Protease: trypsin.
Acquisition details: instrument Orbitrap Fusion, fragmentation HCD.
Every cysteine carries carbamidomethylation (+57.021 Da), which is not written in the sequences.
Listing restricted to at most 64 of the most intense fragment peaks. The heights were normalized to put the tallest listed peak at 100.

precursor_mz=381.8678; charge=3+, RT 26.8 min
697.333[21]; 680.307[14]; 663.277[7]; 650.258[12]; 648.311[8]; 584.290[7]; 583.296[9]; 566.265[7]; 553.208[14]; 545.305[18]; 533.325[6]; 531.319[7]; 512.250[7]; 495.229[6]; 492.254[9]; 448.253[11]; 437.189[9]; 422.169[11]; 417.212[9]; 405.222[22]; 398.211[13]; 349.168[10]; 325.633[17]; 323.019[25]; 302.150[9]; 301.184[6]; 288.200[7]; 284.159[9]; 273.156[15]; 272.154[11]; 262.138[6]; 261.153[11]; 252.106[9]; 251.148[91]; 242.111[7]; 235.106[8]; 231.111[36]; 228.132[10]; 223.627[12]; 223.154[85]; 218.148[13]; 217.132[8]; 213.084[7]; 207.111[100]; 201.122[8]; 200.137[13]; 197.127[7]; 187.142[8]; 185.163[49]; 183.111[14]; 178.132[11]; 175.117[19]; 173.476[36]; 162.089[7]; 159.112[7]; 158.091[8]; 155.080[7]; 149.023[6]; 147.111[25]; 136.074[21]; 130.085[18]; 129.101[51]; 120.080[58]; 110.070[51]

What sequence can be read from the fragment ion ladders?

Given a precursor m/z of 381.8678 and a charge of 3+, the neutral mass equals 1142.582 Da.

For the y series, read from the C-terminus and start from water plus a proton (19.018):
y1 147.111: +128.093 = K
y2 261.153: +114.042 = N
y3 398.211: +137.058 = H
y4 512.250: +114.039 = N
y5 583.296: +71.046 = A
y6 697.333: +114.037 = N
From the final y ion to the whole peptide (MH+): 446.26 = residues not identified by this step

So far the sequence reads {446.26}NANHNK, with masses in place of the unread parts.

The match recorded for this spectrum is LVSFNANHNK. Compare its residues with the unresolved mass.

LVSF weighs 446.253, for the gap of 446.26.
Its calculated mass is 1142.583 Da, and the precursor gives 1142.582.

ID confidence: firm, 98%
Fragment ions:
120.080	immonium F
129.101	y1-H2O
110.070	immonium H
185.163	a2
147.111	y1
697.333	y6
130.085	y1-NH3
680.307	y6-NH3
398.211	y3
261.153	y2
349.168	y6^2
583.296	y5
566.265	y5-NH3
512.250	y4
495.229	y4-NH3